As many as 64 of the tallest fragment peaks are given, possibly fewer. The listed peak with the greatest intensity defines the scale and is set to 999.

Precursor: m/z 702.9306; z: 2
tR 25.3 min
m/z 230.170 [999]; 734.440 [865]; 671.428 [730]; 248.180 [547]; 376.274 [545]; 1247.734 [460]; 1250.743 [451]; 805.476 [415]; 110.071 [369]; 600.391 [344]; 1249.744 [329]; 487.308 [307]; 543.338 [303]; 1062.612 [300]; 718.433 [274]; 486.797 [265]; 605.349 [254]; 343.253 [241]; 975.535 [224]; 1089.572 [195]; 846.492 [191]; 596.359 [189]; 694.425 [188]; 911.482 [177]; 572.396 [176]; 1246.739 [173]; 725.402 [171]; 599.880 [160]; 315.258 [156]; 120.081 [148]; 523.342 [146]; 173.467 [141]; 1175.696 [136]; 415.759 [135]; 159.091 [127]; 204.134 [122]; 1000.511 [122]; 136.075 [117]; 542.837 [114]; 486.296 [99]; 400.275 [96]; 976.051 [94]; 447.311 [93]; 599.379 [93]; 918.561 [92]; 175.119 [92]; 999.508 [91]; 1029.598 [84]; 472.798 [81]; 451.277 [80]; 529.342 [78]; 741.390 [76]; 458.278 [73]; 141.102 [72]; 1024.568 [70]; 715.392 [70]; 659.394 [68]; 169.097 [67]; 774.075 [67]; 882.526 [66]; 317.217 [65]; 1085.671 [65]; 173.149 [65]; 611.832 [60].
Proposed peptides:
1. [TMT6plex]-LGSIAPNFK[TMT6plex] 99%
Calculated mass: 1403.8542 Da | Error: -5.4 ppm | Intensity explained: 44% | Backbone bonds with an ion: 7 of 8 | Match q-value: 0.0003 | Source protein: Putative mitochondrial peroxiredoxin prx1 protein (CTHT_0047710, G0SAT5) | Species: Chaetomium thermophilum | Neutral mass: 1403.847 Da | Residues whose order the peaks leave open: P6-N7
Explained peaks: intact tag 230.170; y4 734.440; b5 671.428; y1 376.274; y5 805.476; b4 600.391; b3 487.308; y8 1062.612; b1 343.253; prec-NH3++ 694.425; a4 572.396; a1 315.258; imm(F) 120.081; y2 523.342; b2 400.275; y6 918.561; b8 1029.598; b7 882.526

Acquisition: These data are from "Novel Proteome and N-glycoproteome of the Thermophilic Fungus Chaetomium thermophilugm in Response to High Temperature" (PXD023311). The biological source of the sample is Thermochaetoides thermophila. Recorded for this sample: strain: CGMCC 3.17990; material: mycelium; medium: CCM medium; time: 3 days growth; temperature: 30, 50 and 55 °C mixed in one TMT set; fraction: 13. The protease here was trypsin. Instrument: Q Exactive Plus (fragmentation by HCD).